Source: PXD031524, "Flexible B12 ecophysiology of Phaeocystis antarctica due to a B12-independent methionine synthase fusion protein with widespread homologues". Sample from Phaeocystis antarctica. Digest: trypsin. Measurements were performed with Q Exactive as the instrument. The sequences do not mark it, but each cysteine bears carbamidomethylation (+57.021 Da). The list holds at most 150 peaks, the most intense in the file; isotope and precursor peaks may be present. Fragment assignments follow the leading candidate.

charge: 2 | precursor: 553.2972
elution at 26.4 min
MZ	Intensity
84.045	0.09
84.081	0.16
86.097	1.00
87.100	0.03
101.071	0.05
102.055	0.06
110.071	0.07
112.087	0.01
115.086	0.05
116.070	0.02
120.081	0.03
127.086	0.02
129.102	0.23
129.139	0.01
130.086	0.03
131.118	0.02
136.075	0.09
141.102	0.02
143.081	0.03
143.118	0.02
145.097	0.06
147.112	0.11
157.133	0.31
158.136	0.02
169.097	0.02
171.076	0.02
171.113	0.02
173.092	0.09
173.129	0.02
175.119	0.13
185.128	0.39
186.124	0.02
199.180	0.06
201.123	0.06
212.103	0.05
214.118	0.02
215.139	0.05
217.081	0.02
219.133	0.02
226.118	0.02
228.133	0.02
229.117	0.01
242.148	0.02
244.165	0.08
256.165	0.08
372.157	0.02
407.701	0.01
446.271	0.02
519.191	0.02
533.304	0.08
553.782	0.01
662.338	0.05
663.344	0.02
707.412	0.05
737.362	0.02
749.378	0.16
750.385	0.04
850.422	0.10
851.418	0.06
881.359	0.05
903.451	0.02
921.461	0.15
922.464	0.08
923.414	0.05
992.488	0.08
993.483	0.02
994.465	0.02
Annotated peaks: 175.119 y1 +R; 446.271 y4 +SAL; 533.304 y5 +S; 662.338 y6 +E; 749.378 y7 +S; 850.422 y8 +T; 921.461 y9 +A; 992.488 y10 +A; 185.128 b2 +LA; 256.165 b3 +A; 903.451 y9-H2O; 157.133 a2; 115.086 internal AA-CO; 143.081 internal AA; 145.097 internal AT-CO; 173.092 internal AT; 217.081 internal SE; 84.045 imm(E-H2O); 86.097 imm(L/I); 102.055 imm(E); 112.087 imm(R-NH3); 87.100 imm(L/I) iso1; 158.136 a2 iso1; 663.344 y6 iso1; 750.385 y7 iso1; 851.418 y8 iso1; 922.464 y9 iso1; 993.483 y10 iso1
Possible identities:
1. LAATSESSALR (secure, 99%)
Modified residues: none; Calculated monoisotopic mass: 1104.5775 Da; Bond coverage: 8 of 10; Neutral mass: 1104.580 Da